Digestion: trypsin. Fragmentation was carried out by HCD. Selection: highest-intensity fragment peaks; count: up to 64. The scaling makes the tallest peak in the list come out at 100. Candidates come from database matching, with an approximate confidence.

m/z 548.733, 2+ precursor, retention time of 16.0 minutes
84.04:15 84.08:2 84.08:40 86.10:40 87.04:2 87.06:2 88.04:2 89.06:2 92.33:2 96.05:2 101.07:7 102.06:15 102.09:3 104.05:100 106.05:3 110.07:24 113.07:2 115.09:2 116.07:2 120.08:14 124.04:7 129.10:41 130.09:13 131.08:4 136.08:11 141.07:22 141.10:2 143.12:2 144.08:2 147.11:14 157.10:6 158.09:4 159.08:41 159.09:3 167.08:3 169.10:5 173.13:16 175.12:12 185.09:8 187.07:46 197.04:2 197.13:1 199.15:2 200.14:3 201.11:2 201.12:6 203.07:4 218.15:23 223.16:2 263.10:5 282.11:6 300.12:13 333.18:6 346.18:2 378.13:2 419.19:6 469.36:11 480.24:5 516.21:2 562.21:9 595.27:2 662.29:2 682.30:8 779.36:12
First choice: GEMPSDFDAK (confident, 99%)
PTMs: none
Calculated monoisotopic mass: 1095.4543 Da
Matched intensity: 68%
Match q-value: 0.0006
Measured neutral mass: 1095.451 Da
Fragment ions:
immonium M	104.05
b2	187.07
y1-H2O	129.10
a2	159.08
immonium K-NH3	84.08
y2	218.15
immonium E	102.06
immonium E-H2O	84.04
y1	147.11
immonium F	120.08
y1-NH3	130.09
internal PSD	300.12
y7	779.36
internal PSDFD	562.21
internal PS	185.09
y6	682.30
internal PS-CO	157.10
y3	333.18
internal PSD-H2O	282.11
y2-NH3	201.12
internal DF	263.10
y4	480.24
internal SD	203.07
internal PS-H2O	167.08
y2-H2O	200.14
immonium D	88.04
y5	595.27
internal DFD	378.13